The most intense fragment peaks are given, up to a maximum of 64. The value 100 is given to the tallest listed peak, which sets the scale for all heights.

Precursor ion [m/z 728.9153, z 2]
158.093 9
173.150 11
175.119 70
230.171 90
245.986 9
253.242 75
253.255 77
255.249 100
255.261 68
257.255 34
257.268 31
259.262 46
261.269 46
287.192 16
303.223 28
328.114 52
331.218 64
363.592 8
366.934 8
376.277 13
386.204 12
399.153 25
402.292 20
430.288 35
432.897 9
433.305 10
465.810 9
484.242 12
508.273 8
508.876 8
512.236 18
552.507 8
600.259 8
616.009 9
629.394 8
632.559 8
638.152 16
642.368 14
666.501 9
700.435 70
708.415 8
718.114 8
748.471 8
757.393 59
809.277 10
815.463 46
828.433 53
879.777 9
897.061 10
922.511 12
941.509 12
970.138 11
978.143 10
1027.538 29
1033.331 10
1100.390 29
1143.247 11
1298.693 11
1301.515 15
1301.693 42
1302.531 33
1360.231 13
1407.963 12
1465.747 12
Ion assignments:
175.119: y1 +R
629.394: y5
700.435: y6 +A
815.463: y7 +D
1027.538: y9 +PD
331.218: b1 +[+229.1629]-T
430.288: b2 +V
642.368: b4 +PD
757.393: b5 +D
828.433: b6 +A
941.509: b7 +L
158.093: y1-NH3
386.204: y3-NH3
303.223: a1
402.292: a2
328.114: internal PDD
399.153: internal PDDA
512.236: internal PDDAL
230.171: tag ion
Peptide matches: {"[+229.1629]-TVPDDALLLDR": "confident"}
Elemental formula: C61[13C]4H110N15[15N]O21; Mass error: +1.7 ppm; Intensity explained: 43%; Cleavages seen: 7 of 10; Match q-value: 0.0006; Source protein: Cadherin domain-containing protein (MGAL_10B071364, A0A8B6GGN1); Species: Mytilus galloprovincialis; Order taken from the database: P3-D4, L8-D10

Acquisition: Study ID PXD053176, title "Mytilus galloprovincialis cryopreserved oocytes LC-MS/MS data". The sample originates from Mytilus galloprovincialis. Experimental condition: material: oocytes; multiplexed conditions: seawater control, DMSO 1.5 M, ethylene glycol 1.5 M, each cryoprotectant with flash freezing or monitored slow freezing; fraction: 2. Enzymatic digestion was performed using trypsin. MS/MS acquired on LTQ Orbitrap Elite.